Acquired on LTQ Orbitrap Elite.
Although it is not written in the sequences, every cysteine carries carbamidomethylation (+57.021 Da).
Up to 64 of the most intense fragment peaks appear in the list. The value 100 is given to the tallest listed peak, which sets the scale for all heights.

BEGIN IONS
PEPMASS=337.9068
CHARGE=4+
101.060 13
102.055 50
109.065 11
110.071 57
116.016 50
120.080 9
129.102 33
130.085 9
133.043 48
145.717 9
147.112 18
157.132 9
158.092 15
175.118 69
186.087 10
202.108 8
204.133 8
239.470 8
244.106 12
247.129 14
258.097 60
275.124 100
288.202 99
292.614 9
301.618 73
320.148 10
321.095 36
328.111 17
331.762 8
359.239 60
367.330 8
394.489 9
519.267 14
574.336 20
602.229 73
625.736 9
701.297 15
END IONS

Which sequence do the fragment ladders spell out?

Neutral precursor mass: 1347.598 Da, from m/z 337.9068 at charge 4+.

From the C-terminus, the y series, with water plus one proton (19.018) as its origin:
y1 175.118: +156.100 = R
y2 288.202: +113.084 = L/I
y3 359.239: +71.037 = A
y4 519.267: +160.028 = C(+57.02)
The whole peptide (MH+) lies 829.34 above the last y ion, matching unidentified residues

Here is the b series, read from the N-terminus and starting from a proton (1.007):
b2 275.124: +274.117 = tentatively H + H
b? 602.229: +327.105 = unidentified residues
b? 701.297: +99.068 = V

Between the cleavages of b 701.297 and y 519.267, by the precursor mass: 129.05 = E

From these steps alone: [274.117 Da][327.105 Da]VECALR. Read L as L or I.

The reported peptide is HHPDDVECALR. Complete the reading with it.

The gap of 274.117 is HH, calculated 274.118.
The gap of 327.105 is PDD, calculated 327.107.
Peptide mass: 1347.599 Da (calculated).

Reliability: almost certain, 99%
Peak annotations:
ion	m/z
y1	175.118
y2	288.202
y3	359.239
y4	519.267
b2	275.124
b4++	244.106
b5	602.229
b5++	301.618
b6	701.297
y1-NH3	158.092
b5-H2O++	292.614
a2	247.129
int(PDD)	328.111
imm E	102.055
imm H	110.071
imm C(cam)	133.043